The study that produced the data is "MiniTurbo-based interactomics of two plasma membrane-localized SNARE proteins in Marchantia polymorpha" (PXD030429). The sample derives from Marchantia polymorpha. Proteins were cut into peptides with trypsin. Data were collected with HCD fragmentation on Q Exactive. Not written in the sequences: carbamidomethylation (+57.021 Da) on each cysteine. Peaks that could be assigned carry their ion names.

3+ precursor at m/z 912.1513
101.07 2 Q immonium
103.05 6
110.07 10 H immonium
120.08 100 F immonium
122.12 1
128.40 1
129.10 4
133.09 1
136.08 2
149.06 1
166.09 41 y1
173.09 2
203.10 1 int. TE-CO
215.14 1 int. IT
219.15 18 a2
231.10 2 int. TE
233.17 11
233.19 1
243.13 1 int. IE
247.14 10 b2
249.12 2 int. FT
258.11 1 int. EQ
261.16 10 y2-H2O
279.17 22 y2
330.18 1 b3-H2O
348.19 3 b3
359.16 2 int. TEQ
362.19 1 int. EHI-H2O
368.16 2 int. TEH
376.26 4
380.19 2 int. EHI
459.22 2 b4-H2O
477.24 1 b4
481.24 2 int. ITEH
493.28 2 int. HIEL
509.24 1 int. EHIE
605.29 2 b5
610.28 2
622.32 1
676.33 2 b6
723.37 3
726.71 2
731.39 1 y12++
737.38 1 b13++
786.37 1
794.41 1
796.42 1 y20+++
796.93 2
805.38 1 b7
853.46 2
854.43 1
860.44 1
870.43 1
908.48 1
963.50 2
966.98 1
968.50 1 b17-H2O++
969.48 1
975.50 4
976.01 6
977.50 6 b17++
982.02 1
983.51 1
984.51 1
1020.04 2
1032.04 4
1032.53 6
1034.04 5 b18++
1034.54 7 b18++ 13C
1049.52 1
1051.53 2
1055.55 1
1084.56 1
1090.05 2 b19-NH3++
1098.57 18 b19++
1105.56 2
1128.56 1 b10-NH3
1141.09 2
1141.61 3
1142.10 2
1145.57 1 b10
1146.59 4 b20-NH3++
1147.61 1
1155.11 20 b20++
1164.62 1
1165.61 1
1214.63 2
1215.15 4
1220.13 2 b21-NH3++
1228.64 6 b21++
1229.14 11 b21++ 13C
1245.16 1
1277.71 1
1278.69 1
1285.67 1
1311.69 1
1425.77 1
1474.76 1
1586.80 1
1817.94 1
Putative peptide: VFTEQAENLLKEAITEHIELFLF, probability 0.99
Molecular formula: C128H196N28O38
Calculated mass: 2733.4265 Da
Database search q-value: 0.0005
Observed mass: 2733.432 Da
Peptide ends: one end was not made by the enzyme